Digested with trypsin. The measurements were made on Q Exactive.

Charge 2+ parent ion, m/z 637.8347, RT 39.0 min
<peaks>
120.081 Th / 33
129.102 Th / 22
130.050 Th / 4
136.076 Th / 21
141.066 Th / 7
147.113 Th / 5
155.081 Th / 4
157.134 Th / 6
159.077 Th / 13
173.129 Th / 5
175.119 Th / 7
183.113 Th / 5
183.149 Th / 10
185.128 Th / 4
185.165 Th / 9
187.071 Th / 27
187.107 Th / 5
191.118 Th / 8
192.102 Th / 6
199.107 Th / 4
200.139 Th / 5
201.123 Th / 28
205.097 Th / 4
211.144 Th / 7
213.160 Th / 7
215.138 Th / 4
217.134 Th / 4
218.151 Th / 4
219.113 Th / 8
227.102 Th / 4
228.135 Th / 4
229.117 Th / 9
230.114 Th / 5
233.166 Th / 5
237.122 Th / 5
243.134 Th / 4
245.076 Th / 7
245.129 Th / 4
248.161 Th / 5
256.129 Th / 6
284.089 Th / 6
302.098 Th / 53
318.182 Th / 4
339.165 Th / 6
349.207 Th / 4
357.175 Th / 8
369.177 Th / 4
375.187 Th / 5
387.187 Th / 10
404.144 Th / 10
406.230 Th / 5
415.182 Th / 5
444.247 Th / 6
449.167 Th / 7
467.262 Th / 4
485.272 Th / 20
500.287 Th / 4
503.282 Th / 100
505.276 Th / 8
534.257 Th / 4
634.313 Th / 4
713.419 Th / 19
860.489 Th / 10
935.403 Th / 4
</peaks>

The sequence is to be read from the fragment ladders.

The precursor ion (m/z 637.8347, charge 2+) has a neutral mass of 1273.655 Da.

Starting from water plus a proton (19.018), the y series reads from the C-terminus:
y1 147.113: +128.095 = K
y2 248.161: +101.048 = T
y3 349.207: +101.046 = T
y4 406.230: +57.023 = G
y5 503.282: +97.052 = P
y7 713.419: +210.137 = a gap that fits L/I + P (order open)
y8 860.489: +147.070 = F
Spacing between the final y ion and MH+: 414.17 = residues left unassigned

The b ions, taken from the N-terminus, build up from a proton (1.007):
b? 187.071: +186.064 = a gap that fits W, or A + D, or E + G (order open)
b? 302.098: +115.027 = D
b? 415.182: +113.084 = L/I

Putting the steps together: <gap 186.064>DLF<gap 210.137>PGTTK. This is not a full sequence. Mass does not tell L from I, so L stands for either.

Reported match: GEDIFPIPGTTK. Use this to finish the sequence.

The gap of 186.064 is GE, calculated 186.064.
The gap of 210.137 is PI, calculated 210.137.
The peptide's calculated mass is 1273.655 Da.

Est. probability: 99%
Fragment matches: y1 147.11, y2 248.16, y3 349.21, y4 406.23, y5 503.28, y7 713.42, y8 860.49, b2 187.07, b3 302.10, b4 415.18, y1-H2O 129.10, y5-H2O 485.27, b3-H2O 284.09, a2 159.08, a4 387.19, PG internal 155.08, PI-CO internal 183.15, DI-CO internal 201.12, PI internal 211.14, FP-CO internal 217.13, DI internal 229.12, ED internal 245.08, FP internal 245.13, PGT internal 256.13, PGTT internal 357.18, immonium F 120.08